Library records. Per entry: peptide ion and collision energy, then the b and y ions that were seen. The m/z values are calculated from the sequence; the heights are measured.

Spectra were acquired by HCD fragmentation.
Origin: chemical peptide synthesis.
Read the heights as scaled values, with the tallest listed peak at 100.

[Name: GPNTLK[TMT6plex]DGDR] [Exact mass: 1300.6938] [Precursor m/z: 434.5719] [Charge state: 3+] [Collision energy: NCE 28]
Product m/z intensity %       label
    155.081          12         b2+
    175.119          12         y1+
    269.124           4         b3+
    347.167          20         y3+
    370.172           5         b4+
    410.230          67        y5++
    462.194          18         y4+
    466.772          60        y6++
    478.274           2        b7++
    483.256           2         b5+
    517.296          60        y7++
    564.298           2        b9++
    574.317         100        y8++
//

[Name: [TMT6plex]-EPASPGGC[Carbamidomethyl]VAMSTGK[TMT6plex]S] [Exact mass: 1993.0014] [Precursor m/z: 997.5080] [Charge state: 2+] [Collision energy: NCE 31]
Product m/z intensity %       label
    359.213         100         b1+
    456.266           4         b2+
    463.308           4         y2+
    520.329          12         y3+
    527.303          19         b3+
    614.335          54         b4+
    621.377           6         y4+
    690.844          25       y12++
    708.409          20         y5+
    734.360          10       y13++
    768.409           3         b6+
    818.405          53       y15++
    825.430           4         b7+
    839.449          13         y6+
    910.487          17         y7+
    944.987          30       b15++
    985.461           5         b8+
   1009.555           5         y8+
   1084.529           5         b9+
   1155.567           4        b10+
   1169.586           3         y9+
   1226.607           4        y10+
   1283.629           3        y11+
   1286.607           4        b11+
   1380.681          24        y12+
   1467.713           4        y13+
   1635.803          12        y15+
//

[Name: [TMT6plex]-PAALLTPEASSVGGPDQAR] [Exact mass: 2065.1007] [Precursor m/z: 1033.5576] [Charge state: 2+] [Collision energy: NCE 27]
Product m/z intensity %       label
    175.119          12         y1+
    246.156           2         y2+
    374.215          54         y3+
    398.260          26         b2+
    469.297          45         b3+
    582.381          60         b4+
    586.294           4         y5+
    643.316           5         y6+
    695.465          73         b5+
    700.337          11         y7+
    796.513         100         b6+
    799.406           2         y8+
    886.438           4         y9+
    973.470           7        y10+
   1022.608          11         b8+
   1044.507          12        y11+
   1093.646           5         b9+
   1180.677           3        b10+
   1267.710           3        b11+
   1270.602          69        y13+
   1366.778           5        b12+
   1371.650          32        y14+
   1423.799           3        b13+
   1484.734          16        y15+
   1597.818          10        y16+
   1668.855           4        y17+
   1692.901           7        b16+
//

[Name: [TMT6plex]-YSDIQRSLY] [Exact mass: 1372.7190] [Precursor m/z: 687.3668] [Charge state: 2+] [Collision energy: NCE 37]
Product m/z intensity %       label
    182.081           5         y1+
    295.165           3         y2+
    393.234          11         b1+
    480.266           7         b2+
    496.772          19        b6++
    538.298           5         y4+
    540.288           9        b7++
    595.292         100         b3+
    596.830           6        b8++
    666.357           5         y5+
    708.377          37         b4+
    779.441          58         y6+
    836.435          20         b5+
    894.468           7         y7+
    981.500          22         y8+
//

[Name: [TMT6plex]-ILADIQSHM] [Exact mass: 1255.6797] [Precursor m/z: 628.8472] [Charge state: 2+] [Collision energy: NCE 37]
Product m/z intensity %       label
    287.117          27         y2+
    343.254          15         b1+
    374.149          11         y3+
    456.338          13         b2+
    502.208           2         y4+
    527.375          11         b3+
    554.322           2        b8++
    615.292           3         y5+
    642.402         100         b4+
    755.486          33         b5+
    801.356           1         y7+
    883.545          31         b6+
    914.440           2         y8+
    970.577          19         b7+
//

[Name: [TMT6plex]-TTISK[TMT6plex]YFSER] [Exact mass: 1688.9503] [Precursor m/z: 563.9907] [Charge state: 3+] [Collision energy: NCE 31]
Product m/z intensity %       label
    175.119          44         y1+
    331.218           7         b1+
    391.194           2         y3+
    432.266           5         b2+
    495.323          16        b5++
    538.262           4         y4+
    545.350           4         b3+
    573.311           6        y7++
    576.855          36        b6++
    629.853           8        y8++
    650.389          35        b7++
    680.377          24        y9++
    693.905          26        b8++
    701.325           5         y5+
    758.427         100        b9++
   1359.747           4         y9+
//

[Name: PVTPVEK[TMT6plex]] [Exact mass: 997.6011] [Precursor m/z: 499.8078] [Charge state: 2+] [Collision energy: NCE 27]
Product m/z intensity %       label
    197.128          41         b2+
    298.176          71         b3+
    351.223          40        y4++
    376.276           9         y1+
    401.747          72        y5++
    494.297           2         b5+
    505.318          14         y2+
    604.387           8         y3+
    701.440         100         y4+
    802.487          29         y5+
    901.556           2         y6+
//